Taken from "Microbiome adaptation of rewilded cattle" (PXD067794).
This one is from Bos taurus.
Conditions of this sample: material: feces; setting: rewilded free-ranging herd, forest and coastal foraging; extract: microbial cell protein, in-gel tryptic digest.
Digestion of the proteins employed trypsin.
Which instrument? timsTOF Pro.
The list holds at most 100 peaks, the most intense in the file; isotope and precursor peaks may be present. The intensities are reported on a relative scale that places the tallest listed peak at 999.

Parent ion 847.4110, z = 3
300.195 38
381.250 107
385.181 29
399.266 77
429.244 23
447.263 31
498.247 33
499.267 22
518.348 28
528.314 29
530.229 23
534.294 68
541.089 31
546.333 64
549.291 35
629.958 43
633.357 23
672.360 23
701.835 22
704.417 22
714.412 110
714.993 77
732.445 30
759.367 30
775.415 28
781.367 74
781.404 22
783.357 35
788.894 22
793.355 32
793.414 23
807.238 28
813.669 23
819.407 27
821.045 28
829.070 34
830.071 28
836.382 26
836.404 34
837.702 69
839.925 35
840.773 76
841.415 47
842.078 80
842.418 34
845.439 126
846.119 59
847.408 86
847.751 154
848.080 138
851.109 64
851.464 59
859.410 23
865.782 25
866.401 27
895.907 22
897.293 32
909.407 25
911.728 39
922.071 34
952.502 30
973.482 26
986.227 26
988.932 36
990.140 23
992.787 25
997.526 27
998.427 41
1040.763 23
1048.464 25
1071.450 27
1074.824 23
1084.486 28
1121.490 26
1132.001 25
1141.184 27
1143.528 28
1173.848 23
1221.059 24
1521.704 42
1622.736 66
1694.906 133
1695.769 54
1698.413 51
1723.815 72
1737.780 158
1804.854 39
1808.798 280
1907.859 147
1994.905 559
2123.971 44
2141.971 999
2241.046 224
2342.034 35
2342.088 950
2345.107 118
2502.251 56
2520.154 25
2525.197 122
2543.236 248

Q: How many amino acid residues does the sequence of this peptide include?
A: The peptide has 23 residues.

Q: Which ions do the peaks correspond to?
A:
549.29 → y5+
859.41 → y7+ +FY
701.84 → y12++
783.36 → y13++ +Y
1622.74 → y14+ +G
1737.78 → y15+ +D
1808.80 → y16+ +A
1907.86 → y17+ +V
1994.91 → y18+ +S
2141.97 → y19+ +F
2241.05 → y20+ +V
2342.09 → y21+ +T
781.37 → y21+++
1221.06 → y22++ +V
300.20 → b3+ +VVT
399.27 → b4+ +V
546.33 → b5+ +F
633.36 → b6+ +S
732.45 → b7+ +V
895.91 → y16-H2O++
988.93 → y18-H2O++
2123.97 → y19-H2O+
381.25 → b4-H2O+
528.31 → b5-H2O+
714.41 → b7-H2O+
841.42 → precursor-H2O+++
847.41 → precursor+++
447.26 → int VTVF

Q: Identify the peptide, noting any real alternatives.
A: VVTVFSVADGYSENNVFYGHHAK
Chance of being right: 0.99